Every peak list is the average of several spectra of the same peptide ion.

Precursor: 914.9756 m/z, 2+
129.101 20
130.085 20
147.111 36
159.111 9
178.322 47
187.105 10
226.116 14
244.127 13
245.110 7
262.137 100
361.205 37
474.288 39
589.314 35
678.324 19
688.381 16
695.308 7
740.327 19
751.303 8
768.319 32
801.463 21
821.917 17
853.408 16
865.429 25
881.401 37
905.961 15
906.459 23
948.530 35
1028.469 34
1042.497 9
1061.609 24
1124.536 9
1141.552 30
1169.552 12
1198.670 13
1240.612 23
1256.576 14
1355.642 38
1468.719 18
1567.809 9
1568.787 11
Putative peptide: VSGGTDNHLFLVDLVDK
Confidence: 0.99
Mods: none
Theoretical neutral mass: 1827.9367 Da
Matched intensity: 90%
Bond coverage: 13 of 16
From protein: Serine hydroxymethyltransferase (glyA, P0A825)
Protein positions: 310-326
Order not fixed by the main ion series: G4-N7
Marked peaks:
129.101	y1-H2O
130.085	y1-NH3
147.111	y1
159.111	a2
187.105	b2
226.116	b3-H2O
244.127	b3
245.110	y2-NH3
262.137	y2
361.205	y3
474.288	y4
589.314	y5
678.324	b13^2+
688.381	y6
740.327	a8
768.319	b8
801.463	y7
821.917	y15^2+
853.408	a9
865.429	y16^2+
881.401	b9
905.961	parent-H2O^2+
906.459	parent-NH3^2+
948.530	y8
1028.469	b10
1061.609	y9
1124.536	b11-NH3
1141.552	b11
1198.670	y10
1240.612	b12
1355.642	b13
1468.719	b14
1567.809	b15
1568.787	y14-NH3

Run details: The sample derives from Escherichia coli. Fragmentation type: HCD.